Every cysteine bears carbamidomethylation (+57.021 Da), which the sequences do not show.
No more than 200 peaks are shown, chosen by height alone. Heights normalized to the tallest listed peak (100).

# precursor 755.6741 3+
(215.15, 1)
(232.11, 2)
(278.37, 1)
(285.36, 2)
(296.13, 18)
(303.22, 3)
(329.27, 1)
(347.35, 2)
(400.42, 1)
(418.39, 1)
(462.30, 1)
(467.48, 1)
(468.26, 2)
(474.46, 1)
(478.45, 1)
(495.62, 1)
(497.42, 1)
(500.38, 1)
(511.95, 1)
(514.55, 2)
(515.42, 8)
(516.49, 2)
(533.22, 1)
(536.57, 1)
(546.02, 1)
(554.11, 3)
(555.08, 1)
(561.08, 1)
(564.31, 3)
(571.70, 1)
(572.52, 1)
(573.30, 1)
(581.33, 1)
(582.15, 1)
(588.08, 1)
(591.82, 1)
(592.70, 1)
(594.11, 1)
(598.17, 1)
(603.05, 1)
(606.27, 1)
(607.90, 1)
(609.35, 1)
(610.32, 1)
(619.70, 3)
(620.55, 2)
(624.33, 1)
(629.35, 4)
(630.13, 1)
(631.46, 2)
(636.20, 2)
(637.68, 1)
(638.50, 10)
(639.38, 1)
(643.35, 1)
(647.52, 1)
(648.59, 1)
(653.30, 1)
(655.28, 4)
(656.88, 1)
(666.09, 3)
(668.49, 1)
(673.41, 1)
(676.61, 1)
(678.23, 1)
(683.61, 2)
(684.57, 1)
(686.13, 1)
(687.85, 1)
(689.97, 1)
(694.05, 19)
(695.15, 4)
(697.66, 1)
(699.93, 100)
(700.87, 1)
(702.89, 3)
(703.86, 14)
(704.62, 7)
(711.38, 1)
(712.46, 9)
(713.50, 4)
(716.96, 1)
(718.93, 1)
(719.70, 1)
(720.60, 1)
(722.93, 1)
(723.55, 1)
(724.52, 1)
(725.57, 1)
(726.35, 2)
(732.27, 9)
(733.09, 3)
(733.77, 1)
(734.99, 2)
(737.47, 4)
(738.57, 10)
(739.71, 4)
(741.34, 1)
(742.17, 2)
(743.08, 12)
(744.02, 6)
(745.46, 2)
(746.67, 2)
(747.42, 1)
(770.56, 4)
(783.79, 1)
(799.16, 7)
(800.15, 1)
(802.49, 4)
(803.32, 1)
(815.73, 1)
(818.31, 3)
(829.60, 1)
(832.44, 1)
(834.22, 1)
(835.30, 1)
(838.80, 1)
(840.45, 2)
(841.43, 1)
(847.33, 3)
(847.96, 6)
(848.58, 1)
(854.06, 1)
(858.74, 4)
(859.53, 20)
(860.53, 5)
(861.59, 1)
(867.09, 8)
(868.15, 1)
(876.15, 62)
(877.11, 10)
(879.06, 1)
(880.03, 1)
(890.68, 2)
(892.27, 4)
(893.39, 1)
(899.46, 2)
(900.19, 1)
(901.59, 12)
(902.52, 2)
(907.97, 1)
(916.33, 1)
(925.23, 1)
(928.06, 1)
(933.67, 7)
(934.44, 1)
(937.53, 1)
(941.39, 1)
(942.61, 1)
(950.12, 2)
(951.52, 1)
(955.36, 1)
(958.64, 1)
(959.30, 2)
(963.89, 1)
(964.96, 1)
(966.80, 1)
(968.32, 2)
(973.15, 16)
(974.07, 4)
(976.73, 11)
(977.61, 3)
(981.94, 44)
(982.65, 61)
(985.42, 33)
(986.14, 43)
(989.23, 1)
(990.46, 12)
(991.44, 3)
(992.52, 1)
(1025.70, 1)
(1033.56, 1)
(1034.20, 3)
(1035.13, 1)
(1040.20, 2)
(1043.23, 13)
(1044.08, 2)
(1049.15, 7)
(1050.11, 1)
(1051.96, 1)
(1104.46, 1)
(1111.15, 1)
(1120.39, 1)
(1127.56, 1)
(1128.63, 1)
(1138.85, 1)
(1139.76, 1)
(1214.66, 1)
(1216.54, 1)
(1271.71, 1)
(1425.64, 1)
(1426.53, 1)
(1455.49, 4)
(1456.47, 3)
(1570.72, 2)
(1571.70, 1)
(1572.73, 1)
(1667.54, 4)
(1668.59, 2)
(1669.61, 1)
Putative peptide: APK[+6.0201]PDGPGGGPGGSHMGGNYGDDR[+6.0201] - almost certain
Mods: a heavy SILAC label on K3 and a heavy SILAC label on R24
Mass error: -2.8 ppm
Explained intensity: 54%
Cleavages seen: 13 of 23
Measured neutral mass: 2264.000 Da
Residues the ladder does not order: A1-P2, G9-S14, G18-D22
Marked peaks: y2 296.13, y7 802.49, y8 859.53, y9 990.46, y10^2 564.31, y16^2 770.56, y17^2 799.16, y18^2 847.33, y19^2 876.15, y20^2 933.67, y21^2 981.94, y22^2 1049.15, y22^3 699.93, b3 303.22, b5 515.42, b15^2 638.50, b16^2 703.86, b22^2 985.42, b23^2 1043.23, y19-H2O^2 867.09, y21-H2O^2 973.15, b3-H2O 285.36, b15-H2O^2 629.35, b22-H2O^2 976.73, b23-H2O^2 1034.20, y22-H2O^3 or y22-NH3^3 694.05, y23^3 or b17^2 732.27, b5 13C 516.49, y7 13C 803.32, y8 13C 860.53, y9 13C 991.44

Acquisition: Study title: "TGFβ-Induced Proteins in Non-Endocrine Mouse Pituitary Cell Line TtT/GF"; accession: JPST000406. The sample originates from Mus musculus. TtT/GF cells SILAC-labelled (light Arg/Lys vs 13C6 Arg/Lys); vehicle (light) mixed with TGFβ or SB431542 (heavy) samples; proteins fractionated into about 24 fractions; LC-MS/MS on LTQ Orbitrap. Sample details: strain: TtT/GF; material: cultured cells; silac mix: vehicle (light) and TGFβ (heavy); fraction: fraction 8. Proteolysis was carried out with trypsin. Instrument = LTQ Orbitrap. Fragments were measured at unit resolution, so match them within 0.5 m/z.